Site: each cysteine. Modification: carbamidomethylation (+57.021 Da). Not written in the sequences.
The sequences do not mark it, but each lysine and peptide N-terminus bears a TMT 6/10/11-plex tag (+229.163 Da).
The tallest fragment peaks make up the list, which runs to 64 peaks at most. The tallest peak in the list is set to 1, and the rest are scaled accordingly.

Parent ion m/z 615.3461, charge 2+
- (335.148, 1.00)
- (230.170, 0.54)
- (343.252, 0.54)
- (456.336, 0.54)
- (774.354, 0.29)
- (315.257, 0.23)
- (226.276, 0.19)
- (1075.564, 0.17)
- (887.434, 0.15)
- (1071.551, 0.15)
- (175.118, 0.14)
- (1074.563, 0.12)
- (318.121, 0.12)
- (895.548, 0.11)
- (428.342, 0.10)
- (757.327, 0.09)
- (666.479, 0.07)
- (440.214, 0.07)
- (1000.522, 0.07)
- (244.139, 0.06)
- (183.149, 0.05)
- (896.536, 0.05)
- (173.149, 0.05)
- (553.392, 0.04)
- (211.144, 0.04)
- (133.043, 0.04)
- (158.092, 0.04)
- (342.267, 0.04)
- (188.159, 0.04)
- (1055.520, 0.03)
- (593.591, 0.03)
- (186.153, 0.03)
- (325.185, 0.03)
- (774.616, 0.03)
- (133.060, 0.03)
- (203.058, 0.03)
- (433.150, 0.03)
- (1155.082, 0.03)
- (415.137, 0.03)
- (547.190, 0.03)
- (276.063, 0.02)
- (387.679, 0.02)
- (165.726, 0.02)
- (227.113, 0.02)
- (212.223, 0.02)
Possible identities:
1. LLPLNDCR, 99%
PTMs: only the fixed ones
Calculated monoisotopic mass: 1228.6801 Da
Precursor error: -2.0 ppm
Explained intensity: 78%
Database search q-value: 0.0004
Precursor neutral mass: 1228.678 Da
Peak identities:
335.148  y2
230.170  cleaved tag
343.252  b1
456.336  b2
774.354  y6
315.257  a1
887.434  y7
175.118  y1
318.121  y2-NH3
895.548  b6
428.342  a2
757.327  y6-NH3
666.479  b4
440.214  int. PLND
183.149  int. LP-CO
553.392  b3
211.144  int. LP
133.043  imm. C(cam)
158.092  y1-NH3
325.185  int. PLN
433.150  y3-NH3
547.190  y4-NH3
276.063  int. DC
387.679  y6++

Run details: The sample was sourced from Homo sapiens. The sample: strain: SaOS-2; material: osteosarcoma cells; tmt mix: MST4 overexpression and empty vector control, three replicates each. Protein cleavage by trypsin. Instrument and fragmentation method: Orbitrap Fusion, HCD.